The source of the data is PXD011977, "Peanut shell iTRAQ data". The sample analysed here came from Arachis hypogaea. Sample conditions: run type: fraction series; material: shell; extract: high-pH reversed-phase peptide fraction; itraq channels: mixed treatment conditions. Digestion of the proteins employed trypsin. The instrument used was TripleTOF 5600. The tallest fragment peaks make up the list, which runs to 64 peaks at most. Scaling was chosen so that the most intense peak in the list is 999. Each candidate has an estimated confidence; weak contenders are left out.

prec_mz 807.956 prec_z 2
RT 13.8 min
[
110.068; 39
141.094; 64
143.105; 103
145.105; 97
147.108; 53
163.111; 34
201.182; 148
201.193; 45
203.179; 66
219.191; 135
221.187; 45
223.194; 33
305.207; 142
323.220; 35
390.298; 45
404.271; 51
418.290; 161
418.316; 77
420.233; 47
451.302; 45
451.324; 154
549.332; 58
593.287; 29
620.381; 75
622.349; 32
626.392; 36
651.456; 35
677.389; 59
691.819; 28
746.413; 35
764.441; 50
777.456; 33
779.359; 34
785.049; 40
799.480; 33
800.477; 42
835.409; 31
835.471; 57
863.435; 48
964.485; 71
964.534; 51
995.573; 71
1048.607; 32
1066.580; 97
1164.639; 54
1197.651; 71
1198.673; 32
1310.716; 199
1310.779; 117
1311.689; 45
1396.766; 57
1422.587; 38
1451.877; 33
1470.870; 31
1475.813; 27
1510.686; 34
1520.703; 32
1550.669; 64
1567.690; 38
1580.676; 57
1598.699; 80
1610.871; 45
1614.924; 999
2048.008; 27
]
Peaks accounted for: 418.290 -> b1; 451.324 -> y1; 620.381 -> b3; 1197.651 -> y9; 995.573 -> y7; 677.389 -> b4; 549.332 -> b2; 835.471 -> b6; 1164.639 -> b9; 764.441 -> b5; 390.298 -> a1; 746.413 -> b5-H2O; 1048.607 -> y8-H2O
Peptide: [iTRAQ8plex]-LMAGSAETVK[iTRAQ8plex], confident
Modified residues: an iTRAQ 8-plex tag on the N-terminus and an iTRAQ 8-plex tag on K10 | Intensity explained: 19% | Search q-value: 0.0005 | Residues whose order the peaks leave open: E7-V9